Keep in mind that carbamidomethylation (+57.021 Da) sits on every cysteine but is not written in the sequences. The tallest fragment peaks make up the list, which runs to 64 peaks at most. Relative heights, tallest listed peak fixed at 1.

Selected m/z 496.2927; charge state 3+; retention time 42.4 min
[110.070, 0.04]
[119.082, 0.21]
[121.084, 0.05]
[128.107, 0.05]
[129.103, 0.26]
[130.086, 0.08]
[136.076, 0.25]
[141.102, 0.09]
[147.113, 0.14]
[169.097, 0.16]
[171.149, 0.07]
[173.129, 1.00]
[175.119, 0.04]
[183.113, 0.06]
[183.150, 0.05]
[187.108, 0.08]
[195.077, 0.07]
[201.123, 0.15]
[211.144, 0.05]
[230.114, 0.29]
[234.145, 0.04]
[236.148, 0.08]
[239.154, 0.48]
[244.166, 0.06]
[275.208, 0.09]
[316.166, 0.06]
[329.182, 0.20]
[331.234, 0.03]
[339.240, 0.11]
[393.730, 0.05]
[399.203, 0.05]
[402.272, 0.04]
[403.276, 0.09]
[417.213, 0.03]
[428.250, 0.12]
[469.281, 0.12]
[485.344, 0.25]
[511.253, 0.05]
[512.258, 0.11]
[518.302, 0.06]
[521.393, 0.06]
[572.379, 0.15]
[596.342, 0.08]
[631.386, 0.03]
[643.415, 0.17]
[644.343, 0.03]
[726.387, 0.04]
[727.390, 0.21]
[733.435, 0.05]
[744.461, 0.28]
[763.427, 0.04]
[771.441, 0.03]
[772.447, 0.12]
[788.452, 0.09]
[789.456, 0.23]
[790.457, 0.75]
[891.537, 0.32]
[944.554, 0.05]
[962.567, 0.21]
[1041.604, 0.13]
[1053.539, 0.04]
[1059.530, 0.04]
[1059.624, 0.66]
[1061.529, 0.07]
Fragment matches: y1 +K = 147.113, y2 +K = 275.208, y4 +PL = 485.344, y5 +S = 572.379, y6 +A = 643.415, y7 +T = 744.461, y8 +F = 891.537, y9 +A = 962.567, y10 +P = 1059.624, b2 +TQ = 230.114, b3 +V = 329.182, b4 +V = 428.250, b6 +PA = 596.342, y1-H2O = 129.103, y1-NH3 = 130.086, y9-H2O = 944.554, y10-H2O = 1041.604, b7-NH3 = 726.387, internal PAF = 316.166, internal PLK = 339.240, internal PAFT = 417.213
Match: TQVVPAFTASPLKK [0.99]
Mods: none; Error: +0.5 ppm; Intensity explained: 40%; Source protein: AMP-binding enzyme (FUT82_16200, A0A0B7GZZ9); Precursor neutral mass: 1485.856 Da

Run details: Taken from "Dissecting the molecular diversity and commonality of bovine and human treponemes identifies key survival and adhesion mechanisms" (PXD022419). Conditions of this sample: organism: Treponema phagedenis; material: cell pellet. Proteolysis was carried out with trypsin. Analysis was carried out on Q Exactive.